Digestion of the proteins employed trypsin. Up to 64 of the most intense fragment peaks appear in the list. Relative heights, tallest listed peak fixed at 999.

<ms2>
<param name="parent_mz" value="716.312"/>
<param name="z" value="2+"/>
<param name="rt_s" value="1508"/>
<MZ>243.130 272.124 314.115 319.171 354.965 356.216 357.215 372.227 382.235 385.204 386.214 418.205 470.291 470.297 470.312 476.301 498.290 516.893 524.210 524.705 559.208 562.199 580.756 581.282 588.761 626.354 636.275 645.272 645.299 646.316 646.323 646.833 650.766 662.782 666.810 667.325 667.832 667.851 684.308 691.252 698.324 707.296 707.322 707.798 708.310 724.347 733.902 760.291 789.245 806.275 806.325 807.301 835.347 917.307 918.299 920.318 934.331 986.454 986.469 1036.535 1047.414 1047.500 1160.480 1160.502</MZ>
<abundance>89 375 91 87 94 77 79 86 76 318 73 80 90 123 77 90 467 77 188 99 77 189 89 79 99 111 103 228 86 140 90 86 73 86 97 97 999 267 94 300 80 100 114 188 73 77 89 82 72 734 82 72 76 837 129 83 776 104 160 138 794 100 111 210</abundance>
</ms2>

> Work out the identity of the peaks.
917.307 (y7-NH3+); 1047.414 (y8+); 934.331 (y7+); 806.275 (y6+); 498.290 (b5+); 272.124 (b3+); 385.204 (b4+); 691.252 (y5+); 645.272 (y10++); 1160.502 (y9+); 562.199 (y4+); 524.210 (y8++); 707.798 (precursor-NH3++); 470.297 (a5+); 626.354 (b6+); 636.275 (y10-H2O++); 707.296 (precursor-H2O++); 667.325 (precursor-H3PO4++); 580.756 (y9++); 319.171 (y3+); 357.215 (a4+); 356.216 (int ELL); 724.347 (b7-NH3+); 789.245 (y6-NH3+)

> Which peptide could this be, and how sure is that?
{"AAELLQDEY[Phospho]SGR": 0.99}

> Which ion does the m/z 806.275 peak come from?
The ion at m/z 806.275 is y6+, corresponding to the last 6 residues (DEYSGR), charge 1+.

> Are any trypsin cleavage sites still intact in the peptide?
No, none.

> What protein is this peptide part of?
Protein misato homolog 1 (MSTO1, Q9BUK6), residues 245 to 256.